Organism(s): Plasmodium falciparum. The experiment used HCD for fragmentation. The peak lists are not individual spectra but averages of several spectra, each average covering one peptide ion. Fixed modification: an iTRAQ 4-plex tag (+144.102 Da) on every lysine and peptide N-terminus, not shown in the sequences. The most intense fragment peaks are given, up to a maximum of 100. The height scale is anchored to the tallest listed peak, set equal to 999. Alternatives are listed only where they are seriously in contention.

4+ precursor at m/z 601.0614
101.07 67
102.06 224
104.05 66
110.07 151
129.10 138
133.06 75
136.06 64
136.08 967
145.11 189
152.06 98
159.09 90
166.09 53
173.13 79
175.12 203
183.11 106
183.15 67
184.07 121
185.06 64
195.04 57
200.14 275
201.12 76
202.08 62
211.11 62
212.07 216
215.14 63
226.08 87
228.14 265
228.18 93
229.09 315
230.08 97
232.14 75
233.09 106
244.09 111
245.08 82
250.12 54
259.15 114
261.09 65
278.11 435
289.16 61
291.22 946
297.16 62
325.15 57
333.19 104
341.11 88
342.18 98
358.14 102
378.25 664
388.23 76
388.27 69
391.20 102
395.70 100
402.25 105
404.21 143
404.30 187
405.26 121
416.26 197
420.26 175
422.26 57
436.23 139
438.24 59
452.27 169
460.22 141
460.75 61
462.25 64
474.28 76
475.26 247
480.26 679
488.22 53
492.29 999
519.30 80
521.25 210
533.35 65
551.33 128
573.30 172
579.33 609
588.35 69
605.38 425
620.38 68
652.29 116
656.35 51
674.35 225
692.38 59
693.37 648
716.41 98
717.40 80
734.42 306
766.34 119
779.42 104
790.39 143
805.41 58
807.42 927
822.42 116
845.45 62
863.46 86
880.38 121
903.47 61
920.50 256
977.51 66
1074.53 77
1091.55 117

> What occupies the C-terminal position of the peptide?
K, lysine.

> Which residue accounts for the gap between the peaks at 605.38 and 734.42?
Gap of 129.04 observed, consistent with residue mass 129.04 for glutamate (E).

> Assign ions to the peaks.
291.22  y1 +K
378.25  y2 +S
492.29  y3 +N
605.38  y4 +I
734.42  y5 +E
863.46  y6 +E
977.51  y7 +N
1091.55  y8 +N
232.14  b1 +S
333.19  b2 +T
480.26  b3 +F
579.33  b4 +V
693.37  b5 +N
807.42  b6 +N
920.50  b7 +I
474.28  y3-H2O
475.26  y3-NH3
588.35  y4-NH3
716.41  y5-H2O
717.40  y5-NH3
845.45  y6-H2O
1074.53  y8-NH3
462.25  b3-H2O
790.39  b6-NH3
903.47  b7-NH3
452.27  a3
551.33  a4
779.42  a6
184.07  NS-H2O internal
200.14  NI-CO internal
202.08  NS internal
226.08  NE-H2O internal
228.14  NI internal
229.09  NN internal
244.09  NE internal
250.12  YN-CO internal
278.11  YN internal
342.18  NNI internal
358.14  NNE internal
391.20  NIY internal
102.06  Imm-E
136.08  Imm-Y
145.11  tag ion

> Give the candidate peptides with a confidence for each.
  STFVNNIYNINNEEINSK	0.99

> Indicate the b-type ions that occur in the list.
b1, b2, b3, b4, b5, b6 and b7.

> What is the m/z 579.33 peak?
The peak at m/z 579.33 is the ion b4, which here means the first 4 residues (STFV), charge 1+.